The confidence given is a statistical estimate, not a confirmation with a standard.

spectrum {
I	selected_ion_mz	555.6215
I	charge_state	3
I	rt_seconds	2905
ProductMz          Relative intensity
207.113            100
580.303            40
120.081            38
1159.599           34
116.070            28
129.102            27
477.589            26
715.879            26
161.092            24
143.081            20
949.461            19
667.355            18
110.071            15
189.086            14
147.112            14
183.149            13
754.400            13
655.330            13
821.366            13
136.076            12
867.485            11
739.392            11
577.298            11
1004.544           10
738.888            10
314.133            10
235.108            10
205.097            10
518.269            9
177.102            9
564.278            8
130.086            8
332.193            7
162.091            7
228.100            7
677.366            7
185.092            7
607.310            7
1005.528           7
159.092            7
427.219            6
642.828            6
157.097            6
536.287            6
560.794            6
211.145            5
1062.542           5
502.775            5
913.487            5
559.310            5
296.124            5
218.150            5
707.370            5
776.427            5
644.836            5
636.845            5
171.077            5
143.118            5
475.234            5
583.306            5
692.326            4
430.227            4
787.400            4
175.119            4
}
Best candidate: SFPSELHLVHWNAK - 0.99
Mods: none
Backbone bonds with an ion: 11 of 13
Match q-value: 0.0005
Order not shown by the fragments: S1-F2, S4-E5
What each peak is: 110.071 -> imm(H), 120.081 -> imm(F), 129.102 -> y1-H2O, 130.086 -> y1-NH3, 147.112 -> y1, 159.092 -> imm(W), 207.113 -> a2, 218.150 -> y2, 235.108 -> b2, 296.124 -> internal PSE-H2O, 314.133 -> internal PSE, 332.193 -> y3, 427.219 -> internal PSEL, 477.589 -> y12(3+), 502.775 -> y8(2+), 518.269 -> y4, 559.310 -> y9(2+), 564.278 -> internal PSELH, 655.330 -> y5, 667.355 -> y11(2+), 677.366 -> internal PSELHL, 707.370 -> y12-NH3(2+), 715.879 -> y12(2+), 754.400 -> y6, 867.485 -> y7, 1004.544 -> y8
Probable co-eluting peptide: STGFIPIKEDFGPEK, charge 3, m/z 555.62; its peaks: 189.086 -> b2, 430.227 -> y4, 577.298 -> y5, 692.326 -> y6, 821.366 -> y7, 949.461 -> y8, 1062.542 -> y9, 1159.599 -> y10

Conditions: The study's record names Homo sapiens and Mus musculus. Digestion of the proteins employed trypsin. Fragmentation was carried out by HCD.